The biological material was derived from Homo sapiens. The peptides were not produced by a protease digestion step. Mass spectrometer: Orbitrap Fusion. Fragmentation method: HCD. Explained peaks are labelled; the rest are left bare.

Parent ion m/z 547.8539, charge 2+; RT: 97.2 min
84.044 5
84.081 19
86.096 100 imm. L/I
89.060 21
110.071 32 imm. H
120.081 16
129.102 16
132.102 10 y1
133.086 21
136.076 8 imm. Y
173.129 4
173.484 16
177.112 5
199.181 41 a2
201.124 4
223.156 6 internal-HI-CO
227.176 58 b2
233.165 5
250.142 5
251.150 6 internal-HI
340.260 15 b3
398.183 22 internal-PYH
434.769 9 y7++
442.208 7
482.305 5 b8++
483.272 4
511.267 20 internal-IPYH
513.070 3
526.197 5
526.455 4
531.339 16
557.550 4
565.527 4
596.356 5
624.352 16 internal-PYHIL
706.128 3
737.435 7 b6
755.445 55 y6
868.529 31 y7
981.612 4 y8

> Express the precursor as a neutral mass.
1093.693 Da, i.e. (m/z − 1.00728) × 2.

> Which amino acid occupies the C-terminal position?
Residue: leucine or isoleucine (L/I).

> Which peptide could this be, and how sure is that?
{"ILIPYHILI": "secure, 99%"}

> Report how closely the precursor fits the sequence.
The calculated m/z equals 547.8523; accordingly, the error equals +3.0 ppm.

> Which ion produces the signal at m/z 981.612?
m/z 981.612 = y8; the last 8 residues (LIPYHILI), charge 1+.